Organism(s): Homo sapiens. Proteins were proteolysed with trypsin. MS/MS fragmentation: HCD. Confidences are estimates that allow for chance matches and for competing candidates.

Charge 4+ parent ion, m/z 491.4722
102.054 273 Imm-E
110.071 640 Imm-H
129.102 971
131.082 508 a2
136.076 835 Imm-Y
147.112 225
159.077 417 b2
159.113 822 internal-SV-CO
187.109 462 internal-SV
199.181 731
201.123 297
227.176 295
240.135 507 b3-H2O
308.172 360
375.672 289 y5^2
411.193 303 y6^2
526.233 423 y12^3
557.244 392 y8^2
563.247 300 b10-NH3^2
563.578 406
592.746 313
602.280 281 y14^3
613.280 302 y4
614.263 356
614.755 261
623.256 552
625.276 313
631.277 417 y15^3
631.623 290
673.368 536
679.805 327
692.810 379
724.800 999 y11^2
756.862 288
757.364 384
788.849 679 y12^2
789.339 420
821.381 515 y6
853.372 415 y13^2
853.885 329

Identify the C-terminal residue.
The residue is arginine (R).

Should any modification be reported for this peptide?
Yes, the following: oxidation on M14.

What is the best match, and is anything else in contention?
ASVEKGDYYEAHQM(+15.99)YR (confidence 0.99)

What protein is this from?
Golgi to ER traffic protein 4 homolog (GET4, Q7L5D6), residues 32 to 47.

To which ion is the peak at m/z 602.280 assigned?
The peak at m/z 602.280 is y14^3: the last 14 residues (VEKGDYYEAHQMYR), charge 3+.

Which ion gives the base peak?
m/z 724.800 is assigned as y11^2, that is, the last 11 residues (GDYYEAHQMYR), charge 2+.

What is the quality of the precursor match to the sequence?
m/z (calc) = 491.4717; error = +1.0 ppm.